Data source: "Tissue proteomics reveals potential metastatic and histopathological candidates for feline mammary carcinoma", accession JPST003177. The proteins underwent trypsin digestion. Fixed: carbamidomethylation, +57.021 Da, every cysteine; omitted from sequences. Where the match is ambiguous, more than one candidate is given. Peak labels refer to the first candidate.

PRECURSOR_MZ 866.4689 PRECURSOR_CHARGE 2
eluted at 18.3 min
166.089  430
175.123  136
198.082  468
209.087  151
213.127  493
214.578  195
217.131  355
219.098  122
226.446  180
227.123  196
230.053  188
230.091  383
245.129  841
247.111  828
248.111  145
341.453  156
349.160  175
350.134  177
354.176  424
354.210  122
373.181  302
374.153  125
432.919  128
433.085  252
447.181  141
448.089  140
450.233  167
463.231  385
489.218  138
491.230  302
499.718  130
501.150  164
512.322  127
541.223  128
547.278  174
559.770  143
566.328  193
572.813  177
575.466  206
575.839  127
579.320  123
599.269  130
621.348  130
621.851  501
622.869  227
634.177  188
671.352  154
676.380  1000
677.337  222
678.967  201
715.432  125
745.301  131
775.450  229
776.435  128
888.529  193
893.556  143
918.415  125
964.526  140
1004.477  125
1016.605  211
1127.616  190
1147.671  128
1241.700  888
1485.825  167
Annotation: b2+ (247.11); internal PQQ (354.18); internal M[+15.9949]PFP (489.22); b4+ (491.23); internal PQQIV (566.33); y4+ (579.32); y10++ (621.35); y5+ (676.38); y6+ (775.45); y7+ (888.53); y8+ (1016.61); y9-NH3+ (1127.62); y10+ (1241.70); y12+ (1485.83)
Likeliest peptide: VM[+15.9949]PFPQQIVPYLQR
Confidence in the match: very strong
Also possible: nothing close
Chemical formula: C81H126N20O20S
Bond coverage: 7 of 13
Measured neutral mass: 1730.923 Da